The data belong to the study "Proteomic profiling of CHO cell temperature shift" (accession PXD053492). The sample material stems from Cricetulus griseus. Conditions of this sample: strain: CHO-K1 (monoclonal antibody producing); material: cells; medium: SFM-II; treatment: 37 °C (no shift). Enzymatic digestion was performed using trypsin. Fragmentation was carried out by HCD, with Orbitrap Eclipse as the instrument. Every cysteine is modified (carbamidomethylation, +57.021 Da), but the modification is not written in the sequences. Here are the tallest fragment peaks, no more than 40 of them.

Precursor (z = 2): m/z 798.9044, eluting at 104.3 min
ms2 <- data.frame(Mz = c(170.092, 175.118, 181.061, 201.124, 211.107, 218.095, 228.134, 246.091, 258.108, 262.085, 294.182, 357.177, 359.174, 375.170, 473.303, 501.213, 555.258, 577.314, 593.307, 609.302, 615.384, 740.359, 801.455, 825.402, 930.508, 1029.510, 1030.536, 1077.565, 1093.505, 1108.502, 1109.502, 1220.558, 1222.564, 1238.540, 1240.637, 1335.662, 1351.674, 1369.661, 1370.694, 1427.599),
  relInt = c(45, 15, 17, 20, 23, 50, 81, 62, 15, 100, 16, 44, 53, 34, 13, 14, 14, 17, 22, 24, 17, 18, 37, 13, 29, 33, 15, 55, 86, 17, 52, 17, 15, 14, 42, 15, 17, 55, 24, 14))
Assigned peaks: 473.303 (y4+), 615.384 (y6+), 801.455 (y7+), 930.508 (y8+), 1077.565 (y9+), 1240.637 (y10+), 1369.661 (y11+), 228.134 (b2+), 357.177 (b3+), 1351.674 (y11-H2O+), 740.359 (y12-H2O++), 211.107 (b2-NH3+)
Peptide call: VQEYFEWAAQVVK (confident)
PTMs: none | Monoisotopic mass: 1595.7984 Da | Precursor error: -2.6 ppm | Intensity explained: 34% | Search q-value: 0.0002 | From protein: Guanosine-3',5'-bis(diphosphate) 3'-pyrophosphohydrolase MESH1 (Hddc3, G3IG19) | Residues the ladder does not order: V1-Q2, Q10-K13